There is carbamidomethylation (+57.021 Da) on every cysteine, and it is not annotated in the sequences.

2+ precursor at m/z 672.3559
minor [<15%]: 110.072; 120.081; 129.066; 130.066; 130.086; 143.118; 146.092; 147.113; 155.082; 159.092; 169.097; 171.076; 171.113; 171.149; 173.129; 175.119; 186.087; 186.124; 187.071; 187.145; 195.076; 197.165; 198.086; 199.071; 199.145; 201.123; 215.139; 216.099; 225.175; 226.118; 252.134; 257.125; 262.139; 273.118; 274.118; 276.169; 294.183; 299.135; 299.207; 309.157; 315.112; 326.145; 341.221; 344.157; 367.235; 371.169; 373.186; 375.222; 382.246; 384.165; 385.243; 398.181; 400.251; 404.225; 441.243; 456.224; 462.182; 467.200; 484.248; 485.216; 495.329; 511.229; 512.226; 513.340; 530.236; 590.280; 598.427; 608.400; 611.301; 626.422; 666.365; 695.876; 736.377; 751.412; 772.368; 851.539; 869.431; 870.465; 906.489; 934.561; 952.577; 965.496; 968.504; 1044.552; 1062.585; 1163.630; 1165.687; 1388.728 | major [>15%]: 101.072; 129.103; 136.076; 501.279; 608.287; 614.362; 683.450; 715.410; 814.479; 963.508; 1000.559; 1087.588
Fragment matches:
| m/z | ion |
|---|---|
| 175.119 | y1+ +R |
| 276.169 | y2+ +T |
| 404.225 | y4+ +GA |
| 501.279 | y5+ +P |
| 614.362 | y6+ +I |
| 715.410 | y7+ +T |
| 814.479 | y8+ +V |
| 1000.559 | y9+ +W |
| 1087.588 | y10+ +S |
| 129.066 | b2+ +AG |
| 257.125 | b3+ +Q |
| 344.157 | b4+ +S |
| 530.236 | b5+ +W |
| 484.248 | y5-NH3+ |
| 326.145 | b4-H2O+ |
| 512.226 | b5-H2O+ |
| 101.072 | a2+ |
| 155.082 | int. PG |
| 173.129 | int. VT-CO |
| 186.087 | int. GQ |
| 187.145 | int. TI-CO |
| 198.086 | int. QS-H2O |
| 201.123 | int. VT |
| 215.139 | int. TI |
| 216.099 | int. QS |
| 226.118 | int. PGA |
| 273.118 | int. GQS |
| 274.118 | int. SW |
| 373.186 | int. SWV |
| 159.092 | imm. W |
Best candidate: AGQSWVTIPGATR (0.99)
Mods: none
Elemental formula: C59H94N18O18
Monoisotopic mass: 1342.6993 Da
Precursor mass error: -1.6 ppm
Explained intensity: 53%
Species: Verticillium dahliae
Residues the ladder does not order: A1-G2, G10-A11

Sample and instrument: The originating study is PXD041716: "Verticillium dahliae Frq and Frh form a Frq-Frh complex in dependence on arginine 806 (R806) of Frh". The sample was taken from Verticillium dahliae JR2. The sample: strain: JR2; material: mycelium; medium: simulated xylem medium; time: 2 days; extract: GFP pull-down eluate. Digestion was done with trypsin. Measurements were performed with Q Exactive HF as the instrument. Charge deconvolution was applied to those fragments whose charge was readable.